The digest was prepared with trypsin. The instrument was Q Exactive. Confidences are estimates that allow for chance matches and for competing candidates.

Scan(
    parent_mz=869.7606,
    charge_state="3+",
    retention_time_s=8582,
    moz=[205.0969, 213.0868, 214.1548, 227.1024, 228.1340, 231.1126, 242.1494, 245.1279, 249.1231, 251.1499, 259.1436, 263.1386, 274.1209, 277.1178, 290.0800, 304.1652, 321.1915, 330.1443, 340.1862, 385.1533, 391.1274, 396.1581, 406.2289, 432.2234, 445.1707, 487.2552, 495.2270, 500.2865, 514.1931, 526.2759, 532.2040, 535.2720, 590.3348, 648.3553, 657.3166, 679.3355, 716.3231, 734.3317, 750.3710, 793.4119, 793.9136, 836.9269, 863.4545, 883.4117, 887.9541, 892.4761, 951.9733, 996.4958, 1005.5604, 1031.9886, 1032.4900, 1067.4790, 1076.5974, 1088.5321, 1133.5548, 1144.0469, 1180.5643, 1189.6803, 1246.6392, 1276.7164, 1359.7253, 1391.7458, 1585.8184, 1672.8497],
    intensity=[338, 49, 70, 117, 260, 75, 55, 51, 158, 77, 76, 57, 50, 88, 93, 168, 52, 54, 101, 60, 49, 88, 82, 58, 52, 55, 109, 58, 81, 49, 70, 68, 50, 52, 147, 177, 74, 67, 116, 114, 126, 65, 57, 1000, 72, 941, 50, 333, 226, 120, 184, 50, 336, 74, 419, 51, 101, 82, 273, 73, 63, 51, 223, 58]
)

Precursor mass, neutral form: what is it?
Taking the proton mass 1.00728 off the m/z and then multiplying by 3 gives 2606.260 Da.

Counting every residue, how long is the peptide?
22 amino acid residues.

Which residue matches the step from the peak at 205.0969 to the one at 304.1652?
With a residue mass of 99.0684, valine (V) matches the gap of 99.0683.

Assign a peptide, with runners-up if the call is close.
GFVQLC[+57.0215]ETSPEILHLPEMGFFR (99%)

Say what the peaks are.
{"b2": 205.10, "int. QL-CO": 214.15, "int. PE": 227.10, "int. VQ": 228.13, "int. QL": 242.15, "int. LH": 251.15, "int. LC[+57.0215]": 274.12, "int. C[+57.0215]E": 290.08, "b3": 304.17, "int. PEI": 340.19, "int. C[+57.0215]ET": 391.13, "b4": 432.22, "y4": 526.28, "y5": 657.32, "y13²⁺": 793.41, "y13²⁺ iso1": 793.91, "y14²⁺": 836.93, "y7": 883.41, "y16²⁺": 951.97, "y8": 996.50, "y17²⁺": 1031.99, "b18-H2O²⁺": 1032.49, "y18²⁺": 1088.53, "y9": 1133.55, "y19-NH3²⁺": 1144.05, "y10": 1246.64, "y11": 1359.73, "y13": 1585.82, "y14": 1672.85}

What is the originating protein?
ST13 Hsp70 interacting protein (st13, A0A8C4EGS5), residues 11 to 32.

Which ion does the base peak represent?
m/z 883.4117 is y7: the last 7 residues (PEMGFFR), charge 1+.

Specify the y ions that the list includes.
y4, y5, y7, y8, y9, y10, y11, y13, y14, y16, y17 and y18.